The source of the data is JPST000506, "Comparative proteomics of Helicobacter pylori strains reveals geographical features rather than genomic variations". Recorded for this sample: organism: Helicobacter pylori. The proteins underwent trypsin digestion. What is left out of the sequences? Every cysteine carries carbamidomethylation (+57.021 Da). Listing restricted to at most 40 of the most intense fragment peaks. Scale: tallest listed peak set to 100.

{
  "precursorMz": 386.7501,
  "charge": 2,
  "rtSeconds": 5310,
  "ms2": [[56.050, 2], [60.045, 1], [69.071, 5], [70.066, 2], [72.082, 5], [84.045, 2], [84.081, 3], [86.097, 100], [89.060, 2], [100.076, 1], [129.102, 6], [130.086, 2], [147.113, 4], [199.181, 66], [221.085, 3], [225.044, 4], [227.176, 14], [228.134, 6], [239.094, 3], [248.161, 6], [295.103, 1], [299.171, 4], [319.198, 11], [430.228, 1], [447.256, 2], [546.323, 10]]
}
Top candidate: IIVQATK
How sure: 0.99
Mods: none | Chemical formula: C35H65N9O10 | Monoisotopic mass: 771.4854 Da | Error: +0.3 ppm | Intensity explained: 91% | Bond coverage: 5 of 6 | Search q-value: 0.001
Labelled peaks: 72.08 is imm(V); 84.05 is imm(Q-17); 84.08 is imm(K-17); 86.10 is imm(L/I); 129.10 is y1-18; 130.09 is y1-17; 147.11 is y1; 199.18 is a2; 227.18 is b2; 228.13 is int VQ; 248.16 is y2; 299.17 is int VQA; 319.20 is y3; 430.23 is y4-17; 447.26 is y4; 546.32 is y5